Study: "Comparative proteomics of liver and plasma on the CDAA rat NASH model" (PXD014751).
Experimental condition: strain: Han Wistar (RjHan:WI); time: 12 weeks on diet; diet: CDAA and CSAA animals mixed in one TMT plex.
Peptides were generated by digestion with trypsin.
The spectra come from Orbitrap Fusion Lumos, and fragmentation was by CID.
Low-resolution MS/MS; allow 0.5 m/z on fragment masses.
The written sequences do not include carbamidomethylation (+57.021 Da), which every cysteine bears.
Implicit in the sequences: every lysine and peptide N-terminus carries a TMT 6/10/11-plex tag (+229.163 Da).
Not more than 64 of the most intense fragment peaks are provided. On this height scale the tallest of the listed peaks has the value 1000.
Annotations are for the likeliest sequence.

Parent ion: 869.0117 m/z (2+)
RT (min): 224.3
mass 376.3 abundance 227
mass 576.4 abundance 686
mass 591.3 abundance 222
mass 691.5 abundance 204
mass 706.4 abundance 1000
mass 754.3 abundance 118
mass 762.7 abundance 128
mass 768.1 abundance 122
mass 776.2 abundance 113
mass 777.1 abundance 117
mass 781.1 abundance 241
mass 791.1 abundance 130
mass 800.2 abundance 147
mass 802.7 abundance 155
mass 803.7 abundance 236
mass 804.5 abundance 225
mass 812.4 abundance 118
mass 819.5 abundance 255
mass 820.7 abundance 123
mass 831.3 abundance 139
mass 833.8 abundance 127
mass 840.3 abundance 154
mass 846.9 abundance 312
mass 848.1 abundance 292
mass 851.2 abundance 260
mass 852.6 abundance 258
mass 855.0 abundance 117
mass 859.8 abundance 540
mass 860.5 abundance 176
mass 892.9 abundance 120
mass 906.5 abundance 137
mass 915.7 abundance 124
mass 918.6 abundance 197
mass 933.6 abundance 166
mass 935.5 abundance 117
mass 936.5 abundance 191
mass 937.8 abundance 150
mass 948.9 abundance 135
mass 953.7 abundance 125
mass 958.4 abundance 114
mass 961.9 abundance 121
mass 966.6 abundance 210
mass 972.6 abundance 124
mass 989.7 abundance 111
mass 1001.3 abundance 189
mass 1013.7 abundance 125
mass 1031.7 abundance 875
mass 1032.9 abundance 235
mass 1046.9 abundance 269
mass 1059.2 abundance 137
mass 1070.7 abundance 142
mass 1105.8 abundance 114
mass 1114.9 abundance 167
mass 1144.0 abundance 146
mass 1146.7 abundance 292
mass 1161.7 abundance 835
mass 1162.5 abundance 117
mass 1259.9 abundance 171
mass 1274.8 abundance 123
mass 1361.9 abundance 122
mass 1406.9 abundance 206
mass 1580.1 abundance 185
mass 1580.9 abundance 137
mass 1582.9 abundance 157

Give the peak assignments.
y1 (376.3) | y3 (576.4) | y4 (691.5) | y5 (804.5) | y6 (918.6) | y7 (1031.7) | y8 (1146.7) | y9 (1259.9) | y10 (1406.9) | b3 (591.3) | b4 (706.4) | b5 (819.5) | b6 (933.6) | b8 (1161.7) | b9 (1274.8) | b10 (1361.9) | y7-H2O (1013.7) | parent-H2O^2 (859.8) | b5 13C (820.7) | b8 13C (1162.5)

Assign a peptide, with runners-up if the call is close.
TFLDLNLDLSK
Probability correct: 99%

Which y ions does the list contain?
y1, y3, y4, y5, y6, y7, y8, y9 and y10.

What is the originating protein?
NADH dehydrogenase [ubiquinone] flavoprotein 3, mitochondrial (Ndufv3, Q6PCU8), residues 83 to 93; it is shared, with other genes numbering 1.

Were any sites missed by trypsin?
None were missed.

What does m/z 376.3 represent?
m/z 376.3 is due to y1, that is, the last residue (K), charge 1+.